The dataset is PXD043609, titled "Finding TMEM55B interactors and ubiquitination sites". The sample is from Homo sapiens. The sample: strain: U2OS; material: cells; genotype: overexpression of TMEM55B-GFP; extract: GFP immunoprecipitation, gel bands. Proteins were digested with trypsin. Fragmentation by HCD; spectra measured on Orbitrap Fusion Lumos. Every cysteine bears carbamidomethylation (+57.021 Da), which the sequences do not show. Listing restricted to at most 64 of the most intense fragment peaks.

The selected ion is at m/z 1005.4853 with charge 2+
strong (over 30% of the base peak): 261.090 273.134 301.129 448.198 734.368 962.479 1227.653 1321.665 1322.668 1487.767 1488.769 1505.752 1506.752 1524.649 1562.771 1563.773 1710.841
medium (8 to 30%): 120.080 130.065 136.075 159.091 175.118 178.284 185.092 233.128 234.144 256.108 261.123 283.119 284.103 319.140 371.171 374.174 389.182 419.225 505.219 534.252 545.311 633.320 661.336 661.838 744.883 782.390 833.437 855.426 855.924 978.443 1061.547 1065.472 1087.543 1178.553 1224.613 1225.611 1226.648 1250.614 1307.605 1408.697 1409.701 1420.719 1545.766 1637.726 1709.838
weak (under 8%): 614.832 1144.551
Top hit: NWFGPSPYVEVTVDGQSK (very strong, 99%)
Mods: none
Calculated monoisotopic mass: 2008.9531 Da
Precursor error: +1.5 ppm
Matched intensity: 66%
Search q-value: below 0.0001
Source protein: E3 ubiquitin-protein ligase Itchy homolog (ITCH, Q96J02)
Species: Homo sapiens
Order not shown by the fragments: N1-W2, G15-Q16, S17-K18
Assigned peaks: Imm-F = 120.080, Imm-Y = 136.075, Imm-W = 159.091, internal PS = 185.092, internal PY-CO = 233.128, y2 = 234.144, internal PY = 261.123, a2 = 273.134, b2-H2O = 283.119, b2-NH3 = 284.103, b2 = 301.129, internal FGPS = 389.182, y4 = 419.225, b3 = 448.198, b4 = 505.219, y5 = 534.252, y6 = 633.320, y12²⁺ = 661.336, y12²⁺ M+1 = 661.838, y7 = 734.368, y8 = 833.437, y16²⁺ = 855.426, y9 = 962.479, y10 = 1061.547, y11 = 1224.613, y11 M+1 = 1225.611, y12 = 1321.665, y12 M+1 = 1322.668, y13 = 1408.697, y13 M+1 = 1409.701, y14 = 1505.752, y14 M+1 = 1506.752, y15 = 1562.771, y15 M+1 = 1563.773, y16 = 1709.838, y16 M+1 = 1710.841